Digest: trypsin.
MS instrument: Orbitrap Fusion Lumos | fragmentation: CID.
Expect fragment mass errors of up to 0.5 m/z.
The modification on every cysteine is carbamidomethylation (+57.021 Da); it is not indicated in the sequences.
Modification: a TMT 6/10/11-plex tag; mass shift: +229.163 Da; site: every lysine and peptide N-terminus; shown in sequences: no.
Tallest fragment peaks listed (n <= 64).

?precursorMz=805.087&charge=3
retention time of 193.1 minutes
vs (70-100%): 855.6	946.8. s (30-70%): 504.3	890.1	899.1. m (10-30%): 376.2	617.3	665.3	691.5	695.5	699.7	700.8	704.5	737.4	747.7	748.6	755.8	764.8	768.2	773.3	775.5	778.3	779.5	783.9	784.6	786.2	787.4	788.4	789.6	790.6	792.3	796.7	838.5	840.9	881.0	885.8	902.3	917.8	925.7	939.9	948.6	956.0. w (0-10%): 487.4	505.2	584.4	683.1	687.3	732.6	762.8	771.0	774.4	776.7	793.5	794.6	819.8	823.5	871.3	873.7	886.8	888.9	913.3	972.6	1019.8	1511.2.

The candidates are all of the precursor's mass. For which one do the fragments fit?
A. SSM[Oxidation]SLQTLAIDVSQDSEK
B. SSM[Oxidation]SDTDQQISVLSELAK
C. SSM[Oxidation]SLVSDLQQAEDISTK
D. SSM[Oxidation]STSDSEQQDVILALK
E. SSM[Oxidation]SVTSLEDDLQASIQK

E, which is SSM[Oxidation]SVTSLEDDLQASIQK. For the b and y ions, the match counts are 4 for A, 3 for B, 3 for C, 6 for D and 10 for E.

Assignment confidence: secure
Fragment matches:
376.2 → y1
504.3 → y2
505.2 → y2 isotope
584.4 → b9 2+
617.3 → y3
704.5 → y4
737.4 → b5
755.8 → b12 2+
775.5 → y5
776.7 → y5 isotope
819.8 → b13 2+
838.5 → b6
855.6 → b14 2+
890.1 → b15-H2O 2+
899.1 → b15 2+
946.8 → b16-H2O 2+
1019.8 → b17 2+